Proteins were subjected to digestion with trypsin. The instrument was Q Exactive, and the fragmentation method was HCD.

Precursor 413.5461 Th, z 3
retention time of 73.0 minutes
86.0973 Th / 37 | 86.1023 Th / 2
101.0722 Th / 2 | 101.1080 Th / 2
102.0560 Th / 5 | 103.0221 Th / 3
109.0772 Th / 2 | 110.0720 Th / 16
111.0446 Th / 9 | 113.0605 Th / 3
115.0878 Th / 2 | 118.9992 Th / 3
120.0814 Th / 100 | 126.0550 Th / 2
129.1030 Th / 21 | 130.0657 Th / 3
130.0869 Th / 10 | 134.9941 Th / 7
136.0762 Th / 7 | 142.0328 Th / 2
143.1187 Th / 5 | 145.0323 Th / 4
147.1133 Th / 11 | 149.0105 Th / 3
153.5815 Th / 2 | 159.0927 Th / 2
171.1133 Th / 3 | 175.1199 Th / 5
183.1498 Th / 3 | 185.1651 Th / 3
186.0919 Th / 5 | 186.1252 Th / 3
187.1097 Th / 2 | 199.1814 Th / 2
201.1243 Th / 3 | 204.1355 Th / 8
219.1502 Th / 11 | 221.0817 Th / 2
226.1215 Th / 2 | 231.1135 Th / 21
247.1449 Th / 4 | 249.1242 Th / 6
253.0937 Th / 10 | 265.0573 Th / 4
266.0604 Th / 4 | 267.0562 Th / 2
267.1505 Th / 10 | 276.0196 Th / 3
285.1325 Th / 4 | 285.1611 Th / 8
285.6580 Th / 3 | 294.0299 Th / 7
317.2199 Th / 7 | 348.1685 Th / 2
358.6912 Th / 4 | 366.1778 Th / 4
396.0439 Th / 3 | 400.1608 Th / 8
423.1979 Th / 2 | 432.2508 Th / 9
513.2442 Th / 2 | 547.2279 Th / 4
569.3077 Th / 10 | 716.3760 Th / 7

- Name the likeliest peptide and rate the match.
  1) EFVFFHDIGK: very strong, 99%

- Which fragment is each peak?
  120.08 imm(F); 86.10 imm(L/I); 129.10 y1-H2O; 110.07 imm(H); 147.11 y1; 219.15 internal FV-CO; 569.31 y5; 130.09 y1-NH3; 253.09 internal HD; 432.25 y4; 400.16 internal FHD; 204.14 y2; 317.22 y3; 716.38 y6; 249.12 a2; 143.12 internal IG-CO; 102.06 a1; 366.18 internal HDI; 247.14 internal FV; 358.69 y6(2+); 186.13 y2-H2O; 171.11 internal IG; 187.11 y2-NH3; 423.20 internal HDIG; 101.11 imm(K)

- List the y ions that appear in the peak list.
  y1, y2, y3, y4, y5 and y6.